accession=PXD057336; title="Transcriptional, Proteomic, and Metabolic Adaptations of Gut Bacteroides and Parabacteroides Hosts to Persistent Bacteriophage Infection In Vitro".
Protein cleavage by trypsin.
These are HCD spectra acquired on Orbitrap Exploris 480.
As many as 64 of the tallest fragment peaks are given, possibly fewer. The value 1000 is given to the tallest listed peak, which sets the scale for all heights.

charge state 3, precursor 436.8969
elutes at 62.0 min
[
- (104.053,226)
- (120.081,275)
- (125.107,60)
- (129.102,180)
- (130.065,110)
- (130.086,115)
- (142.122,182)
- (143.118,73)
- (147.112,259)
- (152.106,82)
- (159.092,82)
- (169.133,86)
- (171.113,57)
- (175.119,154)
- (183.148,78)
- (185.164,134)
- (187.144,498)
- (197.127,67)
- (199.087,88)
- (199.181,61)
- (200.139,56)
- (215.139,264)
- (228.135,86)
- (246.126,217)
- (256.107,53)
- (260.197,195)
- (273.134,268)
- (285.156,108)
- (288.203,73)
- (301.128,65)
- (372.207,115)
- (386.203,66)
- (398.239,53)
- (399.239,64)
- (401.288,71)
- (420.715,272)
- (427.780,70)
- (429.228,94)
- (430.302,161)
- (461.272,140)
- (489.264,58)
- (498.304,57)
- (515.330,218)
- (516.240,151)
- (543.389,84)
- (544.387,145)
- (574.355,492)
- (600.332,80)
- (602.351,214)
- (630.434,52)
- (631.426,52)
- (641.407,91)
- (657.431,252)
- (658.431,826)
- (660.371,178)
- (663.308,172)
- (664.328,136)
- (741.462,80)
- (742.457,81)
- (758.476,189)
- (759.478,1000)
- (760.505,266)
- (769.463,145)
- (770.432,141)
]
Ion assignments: 175.119 [y_1]; 288.203 [y_2]; 401.288 [y_3]; 515.330 [y_4]; 516.240 [b_4]; 663.308 [b_5]; 498.304 [y_4-17]; 104.053 [immonium M]; 120.081 [immonium F]
Best candidate: TREEFMNLIR
Chance of being right: 0.90
Precursor error: +2.5 ppm
Bonds covered: 6 of 9
From protein: GTP cyclohydrolase 1 (folE, A0A139LST1)
Residues: 183-192
Organism: Bacteroides intestinalis